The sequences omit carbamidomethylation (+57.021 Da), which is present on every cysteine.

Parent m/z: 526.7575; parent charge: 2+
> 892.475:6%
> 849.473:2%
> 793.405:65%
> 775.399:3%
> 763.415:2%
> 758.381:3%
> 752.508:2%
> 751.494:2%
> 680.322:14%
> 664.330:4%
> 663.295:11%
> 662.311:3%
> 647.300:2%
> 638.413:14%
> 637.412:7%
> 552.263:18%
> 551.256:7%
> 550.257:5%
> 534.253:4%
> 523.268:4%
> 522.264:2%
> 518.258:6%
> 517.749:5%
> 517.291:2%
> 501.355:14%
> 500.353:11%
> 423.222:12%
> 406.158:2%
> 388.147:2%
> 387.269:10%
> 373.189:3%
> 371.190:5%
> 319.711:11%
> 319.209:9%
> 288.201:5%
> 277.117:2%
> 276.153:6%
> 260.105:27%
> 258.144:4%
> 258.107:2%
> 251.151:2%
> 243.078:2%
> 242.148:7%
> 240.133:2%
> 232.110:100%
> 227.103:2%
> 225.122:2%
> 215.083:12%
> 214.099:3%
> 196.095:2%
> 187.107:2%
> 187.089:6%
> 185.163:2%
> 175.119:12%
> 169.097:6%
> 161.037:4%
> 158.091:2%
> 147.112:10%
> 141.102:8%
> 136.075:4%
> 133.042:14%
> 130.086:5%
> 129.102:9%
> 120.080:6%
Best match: CVLQEFEK, very strong, 99%
Mods: only the fixed ones | Share of listed intensity explained: 65% | Cleavages seen: 7 of 7 | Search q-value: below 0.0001 | Protein match: ATP-dependent RNA helicase glh-2 (glh-2, Q966L9) | Position in protein: 779-786 | Species: Caenorhabditis elegans | Neutral mass: 1051.500 Da | Order taken from the database: none
Interpreted peaks: 147.11 [y1+], 276.15 [y2+], 423.22 [y3+], 552.26 [y4+], 680.32 [y5+], 793.41 [y6+], 892.48 [y7+], 260.11 [b2+], 373.19 [b3+], 129.10 [y1-H2O+], 130.09 [y1-NH3+], 258.14 [y2-H2O+], 534.25 [y4-H2O+], 662.31 [y5-H2O+], 663.30 [y5-NH3+], 775.40 [y6-H2O+], 133.04 [a1+], 232.11 [a2+], 517.75 [p-H2O++], 242.15 [internal LQ], 258.11 [internal QE], 277.12 [internal EF], 371.19 [internal LQE], 388.15 [internal EFE-H2O], 406.16 [internal EFE], 518.26 [internal LQEF], 120.08 [Imm-F]

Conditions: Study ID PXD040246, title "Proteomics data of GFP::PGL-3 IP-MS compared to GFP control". organism=Caenorhabditis elegans. Recorded for this sample: material: embryos; treatment: heat stress (26 °C); extract: GFP-Trap immunoprecipitation. Proteolysis was carried out with trypsin. Setup: Orbitrap Exploris 480, HCD.